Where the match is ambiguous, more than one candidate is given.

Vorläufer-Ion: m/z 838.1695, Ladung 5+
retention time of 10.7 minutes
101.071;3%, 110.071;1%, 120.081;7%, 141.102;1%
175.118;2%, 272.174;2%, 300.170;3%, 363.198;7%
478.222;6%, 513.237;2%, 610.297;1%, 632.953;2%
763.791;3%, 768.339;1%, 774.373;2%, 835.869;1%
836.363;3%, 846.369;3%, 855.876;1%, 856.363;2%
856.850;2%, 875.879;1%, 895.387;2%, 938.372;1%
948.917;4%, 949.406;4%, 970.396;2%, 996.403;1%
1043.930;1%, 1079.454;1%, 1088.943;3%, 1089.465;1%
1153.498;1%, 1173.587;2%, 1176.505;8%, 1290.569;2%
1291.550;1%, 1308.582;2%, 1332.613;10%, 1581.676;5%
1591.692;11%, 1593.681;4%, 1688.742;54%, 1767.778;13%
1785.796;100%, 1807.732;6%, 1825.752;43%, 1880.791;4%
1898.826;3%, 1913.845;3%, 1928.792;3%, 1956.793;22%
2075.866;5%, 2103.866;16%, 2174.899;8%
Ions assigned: 175.118 is y1+ +R; 363.198 is y3+ +ST; 478.222 is y4+ +D; 895.387 is y8+; 1079.454 is y10+ +PS; 1176.505 is y11+ +P; 1332.613 is y12+ +R; 1591.692 is y15+ +GSD; 1688.742 is y16+ +P; 1785.796 is y17+ +P; 1913.845 is y18+ +Q; 300.170 is b2+ +LW; 1153.498 is b9+; 1290.569 is b10+ +H; 1581.676 is b12+ +YQ; 855.876 is b13++ +E; 1825.752 is b14+ +D; 1956.793 is b15+ +M; 2103.866 is b16+ +F; 2174.899 is b17+ +A; 835.869 is y16-H2O++; 836.363 is y16-NH3++; 1767.778 is y17-H2O+; 948.917 is y18-NH3++; 1807.732 is b14-H2O+; 970.396 is b15-NH3++; 1043.930 is b16-NH3++; 272.174 is a2+; 1928.792 is a15+; 2075.866 is a16+; 513.237 is internal-PGSDR; 610.297 is internal-PPGSDR; 101.071 is immonium Q; 110.071 is immonium H; 120.081 is immonium F
Assignment: LWEQSGHWEHYQEDMFAVQPPGSDRPPSSQSDDSTR
Certainty: almost certain
Chemical formula: C180H256N52O63S
Cleavages seen: 20 of 35
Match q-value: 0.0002
Precursor neutral mass: 4185.811 Da
Order not shown by the fragments: L1-W2, E3-E9, Y11-Q12, G22-D24, P27-S28, S29-D32, S34-T35

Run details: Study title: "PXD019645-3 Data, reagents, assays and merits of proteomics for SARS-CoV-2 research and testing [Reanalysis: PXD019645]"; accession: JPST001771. Recorded for this sample: material: cells. The protease used was trypsin. The mass spectrometer was Orbitrap Fusion Lumos.